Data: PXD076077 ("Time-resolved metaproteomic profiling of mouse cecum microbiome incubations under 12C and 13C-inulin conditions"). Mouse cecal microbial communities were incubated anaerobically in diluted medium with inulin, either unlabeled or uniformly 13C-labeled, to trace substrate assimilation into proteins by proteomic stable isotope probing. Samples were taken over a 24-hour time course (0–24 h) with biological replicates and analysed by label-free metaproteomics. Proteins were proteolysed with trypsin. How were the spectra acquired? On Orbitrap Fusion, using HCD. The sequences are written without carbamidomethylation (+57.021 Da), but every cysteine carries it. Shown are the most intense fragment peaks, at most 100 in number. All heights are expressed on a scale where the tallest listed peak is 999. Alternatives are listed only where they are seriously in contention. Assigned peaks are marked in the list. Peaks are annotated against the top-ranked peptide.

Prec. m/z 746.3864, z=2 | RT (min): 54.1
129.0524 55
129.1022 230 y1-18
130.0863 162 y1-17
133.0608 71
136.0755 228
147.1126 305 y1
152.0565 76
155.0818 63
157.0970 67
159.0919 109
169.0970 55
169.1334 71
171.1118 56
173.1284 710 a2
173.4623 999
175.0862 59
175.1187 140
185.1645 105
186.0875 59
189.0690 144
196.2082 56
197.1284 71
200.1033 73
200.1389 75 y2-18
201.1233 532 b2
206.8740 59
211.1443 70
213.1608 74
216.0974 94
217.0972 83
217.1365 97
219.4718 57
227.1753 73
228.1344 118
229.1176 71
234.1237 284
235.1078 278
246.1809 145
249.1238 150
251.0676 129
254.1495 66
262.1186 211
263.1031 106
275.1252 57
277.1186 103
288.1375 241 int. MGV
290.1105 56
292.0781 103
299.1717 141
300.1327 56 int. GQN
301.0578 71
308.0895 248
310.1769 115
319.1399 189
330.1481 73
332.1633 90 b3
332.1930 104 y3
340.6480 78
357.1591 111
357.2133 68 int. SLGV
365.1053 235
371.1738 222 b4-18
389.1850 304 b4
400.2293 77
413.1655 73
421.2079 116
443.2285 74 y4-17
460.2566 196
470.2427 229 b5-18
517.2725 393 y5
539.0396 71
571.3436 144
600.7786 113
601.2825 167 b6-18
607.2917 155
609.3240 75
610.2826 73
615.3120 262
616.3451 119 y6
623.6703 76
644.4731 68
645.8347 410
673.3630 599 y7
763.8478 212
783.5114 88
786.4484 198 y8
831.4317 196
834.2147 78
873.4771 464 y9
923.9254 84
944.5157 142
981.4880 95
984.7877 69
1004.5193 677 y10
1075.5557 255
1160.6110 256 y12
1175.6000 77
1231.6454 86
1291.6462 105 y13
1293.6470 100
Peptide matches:
* SIMGVMSLGVGQNAK [firm]
Mods: none
Calculated mass: 1490.7585 Da
Mass error: -0.2 ppm
Share of listed intensity explained: 40%
Backbone bonds with an ion: 11 of 14
Precursor neutral mass: 1490.758 Da